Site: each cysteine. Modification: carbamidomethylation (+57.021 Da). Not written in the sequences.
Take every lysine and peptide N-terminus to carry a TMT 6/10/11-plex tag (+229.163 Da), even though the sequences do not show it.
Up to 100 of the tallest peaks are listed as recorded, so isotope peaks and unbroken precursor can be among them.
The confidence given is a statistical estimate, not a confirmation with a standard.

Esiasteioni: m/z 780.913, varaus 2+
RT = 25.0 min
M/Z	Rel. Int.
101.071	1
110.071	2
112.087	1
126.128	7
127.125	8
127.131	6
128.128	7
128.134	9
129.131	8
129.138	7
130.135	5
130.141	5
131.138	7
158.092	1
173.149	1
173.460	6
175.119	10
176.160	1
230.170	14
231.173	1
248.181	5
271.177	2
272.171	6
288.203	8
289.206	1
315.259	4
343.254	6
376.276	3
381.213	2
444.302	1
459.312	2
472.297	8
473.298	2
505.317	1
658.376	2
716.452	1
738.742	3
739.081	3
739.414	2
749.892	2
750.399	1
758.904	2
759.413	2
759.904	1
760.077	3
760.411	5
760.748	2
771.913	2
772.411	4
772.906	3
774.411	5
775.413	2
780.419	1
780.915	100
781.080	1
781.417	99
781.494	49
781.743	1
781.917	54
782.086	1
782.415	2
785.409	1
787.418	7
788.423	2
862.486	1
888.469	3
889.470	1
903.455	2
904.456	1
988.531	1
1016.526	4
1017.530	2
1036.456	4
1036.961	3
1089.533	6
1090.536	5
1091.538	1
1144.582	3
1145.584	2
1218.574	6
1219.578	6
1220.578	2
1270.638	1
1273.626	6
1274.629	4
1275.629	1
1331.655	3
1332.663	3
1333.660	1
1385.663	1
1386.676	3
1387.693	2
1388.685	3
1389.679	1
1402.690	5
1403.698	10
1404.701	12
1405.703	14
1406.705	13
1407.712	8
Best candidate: LEWETQQELR
Chance of being right: 99%
Other candidates: none
Mods: only the fixed ones
Monoisotopic mass: 1559.8147 Da
Matched intensity: 69%
Protein match: IQ motif and ubiquitin-like domain-containing protein (IQUB, Q8NA54)
Residues: 369-378
Species: Homo sapiens
Measured neutral mass: 1559.811 Da
Peak labels:
- imm. Q, 101.07
- imm. R-NH3, 112.09
- reporter, 126.13
- reporter, 127.13
- reporter, 127.13
- reporter, 128.13
- reporter, 128.13
- reporter, 129.13
- reporter, 129.14
- reporter, 130.14
- reporter, 130.14
- reporter, 131.14
- y1-NH3, 158.09
- y1, 175.12
- intact tag, 230.17
- intact tag 13C, 231.17
- y2-NH3, 271.18
- y2, 288.20
- y2 13C, 289.21
- a1, 315.26
- b1, 343.25
- a2, 444.30
- b2, 472.30
- b2 13C, 473.30
- b3, 658.38
- parent-H2O++, 771.91
- y6, 774.41
- y6 13C, 775.41
- parent++, 780.92
- parent++ 13C, 781.42
- parent++ 13C2, 781.92
- parent++ 13C3, 782.42
- b4, 787.42
- b4 13C, 788.42
- b5, 888.47
- b5 13C, 889.47
- y7, 903.46
- y7 13C, 904.46
- a6, 988.53
- b6, 1016.53
- b6 13C, 1017.53
- y8, 1089.53
- y8 13C, 1090.54
- y8 13C2, 1091.54
- b7, 1144.58
- b7 13C, 1145.58
- y9, 1218.57
- y9 13C, 1219.58
- y9 13C2, 1220.58
- b8, 1273.63
- b8 13C, 1274.63
- b8 13C2, 1275.63

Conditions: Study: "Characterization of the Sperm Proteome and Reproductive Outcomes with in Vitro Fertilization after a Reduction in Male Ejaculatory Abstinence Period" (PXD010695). Sample source (organism): Homo sapiens. Sample details: material: sperm from semen; clinical group: normal. The proteins underwent trypsin digestion. Data were collected with HCD fragmentation on Orbitrap Fusion.